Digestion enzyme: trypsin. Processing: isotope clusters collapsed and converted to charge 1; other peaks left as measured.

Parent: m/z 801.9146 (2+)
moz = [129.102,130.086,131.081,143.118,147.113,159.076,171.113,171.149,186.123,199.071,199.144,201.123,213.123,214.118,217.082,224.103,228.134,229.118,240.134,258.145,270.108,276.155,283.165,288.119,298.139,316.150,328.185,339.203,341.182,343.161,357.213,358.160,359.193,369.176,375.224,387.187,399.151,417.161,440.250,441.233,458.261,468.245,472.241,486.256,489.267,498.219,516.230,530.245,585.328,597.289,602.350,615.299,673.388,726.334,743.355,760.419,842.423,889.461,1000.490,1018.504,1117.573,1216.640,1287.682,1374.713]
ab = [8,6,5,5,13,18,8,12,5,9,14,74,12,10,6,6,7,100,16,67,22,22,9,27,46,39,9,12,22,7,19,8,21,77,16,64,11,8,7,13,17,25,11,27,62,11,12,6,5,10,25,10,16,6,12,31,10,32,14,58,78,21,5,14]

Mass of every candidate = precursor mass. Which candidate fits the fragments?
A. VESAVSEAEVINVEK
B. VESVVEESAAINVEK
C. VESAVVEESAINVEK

The answer is C, VESAVVEESAINVEK.

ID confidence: confident
Assigned peaks: y1 (147.113) | y2 (276.155) | y3 (375.224) | y4 (489.267) | y5 (602.350) | y6 (673.388) | y7 (760.419) | y8 (889.461) | y9 (1018.504) | y10 (1117.573) | y11 (1216.640) | y12 (1287.682) | y13 (1374.713) | b2 (229.118) | b3 (316.150) | b4 (387.187) | b5 (486.256) | b6 (585.328) | y1-H2O (129.102) | y1-NH3 (130.086) | y2-H2O (258.145) | y3-H2O (357.213) | y4-NH3 (472.241) | y9-H2O (1000.490) | b3-H2O (298.139) | b4-H2O (369.176) | b5-H2O (468.245) | a2 (201.123) | a4 (359.193) | a5 (458.261) | internal SA-CO (131.081) | internal AV-CO (143.118) | internal SA (159.076) | internal AV (171.113) | internal VV-CO (171.149) | internal NV-CO (186.123) | internal ES-H2O (199.071) | internal VV (199.144) | internal NV (214.118) | internal ES (217.082) | internal IN (228.134) | internal ESA-H2O (270.108) | internal ESA (288.119) | internal VVE (328.185) | internal NVE (343.161) | internal VEE (358.160) | internal EESA (417.161)